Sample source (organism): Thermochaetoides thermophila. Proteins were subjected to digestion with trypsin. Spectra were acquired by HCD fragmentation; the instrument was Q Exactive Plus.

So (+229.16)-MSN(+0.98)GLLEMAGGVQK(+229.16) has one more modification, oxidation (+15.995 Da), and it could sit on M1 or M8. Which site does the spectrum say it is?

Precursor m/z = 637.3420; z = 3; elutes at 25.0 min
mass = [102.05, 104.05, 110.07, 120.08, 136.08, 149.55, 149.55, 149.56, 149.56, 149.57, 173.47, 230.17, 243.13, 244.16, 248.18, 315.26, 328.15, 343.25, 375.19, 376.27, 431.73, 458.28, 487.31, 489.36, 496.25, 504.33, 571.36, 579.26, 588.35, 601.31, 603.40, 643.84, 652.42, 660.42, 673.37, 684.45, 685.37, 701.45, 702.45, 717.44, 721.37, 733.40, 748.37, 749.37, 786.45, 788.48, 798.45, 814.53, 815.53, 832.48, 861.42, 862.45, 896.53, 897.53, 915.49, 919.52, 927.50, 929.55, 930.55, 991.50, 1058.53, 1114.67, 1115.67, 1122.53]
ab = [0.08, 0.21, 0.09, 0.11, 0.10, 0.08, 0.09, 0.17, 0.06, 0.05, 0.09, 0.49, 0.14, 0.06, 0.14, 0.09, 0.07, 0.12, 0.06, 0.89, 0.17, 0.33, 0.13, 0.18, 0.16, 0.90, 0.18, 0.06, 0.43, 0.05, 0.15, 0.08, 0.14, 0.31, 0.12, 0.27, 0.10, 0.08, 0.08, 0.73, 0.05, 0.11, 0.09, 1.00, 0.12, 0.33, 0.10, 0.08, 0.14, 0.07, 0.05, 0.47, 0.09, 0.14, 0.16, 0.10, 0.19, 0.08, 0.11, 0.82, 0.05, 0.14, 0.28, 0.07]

The modification sits at M1, so the peptide is (+229.16)-M(+15.99)SN(+0.98)GLLEMAGGVQK(+229.16). Ion(s) b(5) at 749.37, b(6) at 862.45 and b(7) at 991.50: match for M1, no match for M8.

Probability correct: 0.98
Marked peaks:
* 102.05 = immonium E
* 104.05 = immonium M
* 230.17 = tag ion
* 243.13 = LE internal
* 244.16 = y(2)-NH3^2+
* 376.27 = y(1)
* 487.31 = y(2)-NH3
* 504.33 = y(2)
* 579.26 = b(3)
* 603.40 = y(3)
* 660.42 = y(4)
* 685.37 = b(5)-CH4SO
* 717.44 = y(5)
* 721.37 = a(5)
* 749.37 = b(5)
* 788.48 = y(6)
* 798.45 = b(6)-CH4SO
* 862.45 = b(6)
* 919.52 = y(7)
* 927.50 = b(7)-CH4SO
* 991.50 = b(7)
* 1122.53 = b(8)